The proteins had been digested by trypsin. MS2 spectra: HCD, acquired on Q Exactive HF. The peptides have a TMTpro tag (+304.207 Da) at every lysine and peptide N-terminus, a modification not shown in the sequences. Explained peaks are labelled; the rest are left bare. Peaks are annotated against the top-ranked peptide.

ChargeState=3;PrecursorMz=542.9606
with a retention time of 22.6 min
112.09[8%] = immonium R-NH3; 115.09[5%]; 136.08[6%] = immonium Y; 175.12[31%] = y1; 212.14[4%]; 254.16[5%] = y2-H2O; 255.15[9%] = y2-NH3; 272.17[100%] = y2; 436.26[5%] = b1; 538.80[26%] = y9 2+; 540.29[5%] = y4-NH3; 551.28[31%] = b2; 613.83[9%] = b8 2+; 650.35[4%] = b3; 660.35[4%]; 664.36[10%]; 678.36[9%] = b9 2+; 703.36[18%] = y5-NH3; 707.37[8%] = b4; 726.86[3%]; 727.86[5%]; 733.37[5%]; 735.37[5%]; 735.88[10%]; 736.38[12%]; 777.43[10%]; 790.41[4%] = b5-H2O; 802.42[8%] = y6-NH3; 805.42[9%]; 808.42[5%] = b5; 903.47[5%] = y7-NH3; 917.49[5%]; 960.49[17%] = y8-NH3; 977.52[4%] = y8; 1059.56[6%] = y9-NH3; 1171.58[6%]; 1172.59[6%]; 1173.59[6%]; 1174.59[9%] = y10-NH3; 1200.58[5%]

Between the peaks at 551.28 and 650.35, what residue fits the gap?
The interval measures 99.07 and matches valine (V), residue mass 99.07.

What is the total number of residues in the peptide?
Number of residues: 11.

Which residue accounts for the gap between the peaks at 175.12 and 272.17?
The gap equals 97.05 and corresponds to proline (P), which has a residue mass of 97.05.

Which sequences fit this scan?
* MDVGTVYREPR 99%

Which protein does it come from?
Dysferlin (Dysf, Q9ESD7), residues 305 to 315.

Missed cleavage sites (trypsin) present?
1 altogether: after R8.